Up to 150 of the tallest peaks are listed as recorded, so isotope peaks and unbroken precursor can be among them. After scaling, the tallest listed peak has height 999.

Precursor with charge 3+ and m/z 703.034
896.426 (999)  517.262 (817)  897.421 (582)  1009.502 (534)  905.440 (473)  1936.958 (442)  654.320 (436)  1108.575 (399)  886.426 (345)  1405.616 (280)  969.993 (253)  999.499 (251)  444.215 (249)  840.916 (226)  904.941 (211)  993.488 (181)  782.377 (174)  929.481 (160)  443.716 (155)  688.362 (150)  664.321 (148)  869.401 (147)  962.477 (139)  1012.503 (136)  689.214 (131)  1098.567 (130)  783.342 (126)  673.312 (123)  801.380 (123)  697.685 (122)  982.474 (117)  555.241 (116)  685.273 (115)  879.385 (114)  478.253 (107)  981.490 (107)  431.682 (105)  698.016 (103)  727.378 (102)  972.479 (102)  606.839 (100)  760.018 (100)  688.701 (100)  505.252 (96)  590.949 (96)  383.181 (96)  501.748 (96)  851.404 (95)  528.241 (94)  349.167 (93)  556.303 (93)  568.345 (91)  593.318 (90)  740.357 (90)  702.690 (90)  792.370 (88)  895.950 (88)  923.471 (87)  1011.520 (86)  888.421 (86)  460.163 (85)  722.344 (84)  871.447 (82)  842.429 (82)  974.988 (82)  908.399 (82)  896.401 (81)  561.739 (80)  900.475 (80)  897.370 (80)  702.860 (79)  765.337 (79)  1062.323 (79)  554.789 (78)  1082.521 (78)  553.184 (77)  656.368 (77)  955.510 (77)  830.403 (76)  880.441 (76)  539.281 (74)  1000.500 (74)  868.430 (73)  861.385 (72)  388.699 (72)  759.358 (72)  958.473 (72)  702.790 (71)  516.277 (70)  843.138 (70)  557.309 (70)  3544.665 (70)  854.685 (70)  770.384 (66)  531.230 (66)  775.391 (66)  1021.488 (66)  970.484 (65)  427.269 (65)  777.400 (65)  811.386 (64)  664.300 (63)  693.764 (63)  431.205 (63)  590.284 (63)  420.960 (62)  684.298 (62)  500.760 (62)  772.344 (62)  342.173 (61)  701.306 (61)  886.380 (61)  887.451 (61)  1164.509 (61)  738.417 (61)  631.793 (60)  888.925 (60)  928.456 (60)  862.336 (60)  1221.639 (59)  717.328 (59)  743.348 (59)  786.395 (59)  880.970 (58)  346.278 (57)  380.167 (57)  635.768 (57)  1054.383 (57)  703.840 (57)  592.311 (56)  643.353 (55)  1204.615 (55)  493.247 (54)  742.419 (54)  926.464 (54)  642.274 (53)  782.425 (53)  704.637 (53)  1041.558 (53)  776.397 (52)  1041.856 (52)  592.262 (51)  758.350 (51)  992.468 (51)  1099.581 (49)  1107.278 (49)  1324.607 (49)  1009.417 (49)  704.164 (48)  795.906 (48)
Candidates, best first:
* (cam)-LKQESDQLVLNQHPASDK, moderate, 65%
* LK(cam)QESDQLVLNQHPASDK, very low, 15%
The peaks do not settle the modification site.
From protein: Desmoplakin (Dsp, E9Q557)
Position in protein: 341-358
Taxon: Mus musculus
Measured neutral mass: 2106.080 Da
Annotation (first sequence): 349.167: y3, 380.167: int NQH, 383.181: y7-NH3^2, 427.269: b3, 443.716: b7^2, 460.163: int QESD, 493.247: int LNQH, 505.252: y9^2, 517.262: y5, 539.281: b4-NH3, 554.789: y10^2, 556.303: b4, 557.309: b4 M+1, 654.320: y6, 727.378: b12^2, 740.357: b6-H2O, 765.337: y7-NH3, 782.377: y7, 795.906: b13^2, 840.916: y15^2, 868.430: b7-H2O, 869.401: b7-NH3, 871.447: b15-NH3^2, 879.385: y8-NH3, 886.426: b7, 895.950: y16-H2O^2, 896.426: y8, 897.421: y8 M+1, 904.941: y16^2, 923.471: b16^2, 972.479: b17-NH3^2, 981.490: b8-H2O, 982.474: b8-NH3, 992.468: y9-NH3, 999.499: b8, 1000.500: b8 M+1, 1009.502: y9, 1098.567: b9, 1108.575: y10, 1204.615: y11-NH3, 1221.639: y11, 1936.958: y17

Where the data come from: In terms of species, the sample is from Mus musculus. Sample conditions: material: sperm; genotype: Lrrc23 knockout; extract: urea lysate, trypsin digest. For digestion, trypsin was used. These spectra were measured on timsTOF Pro.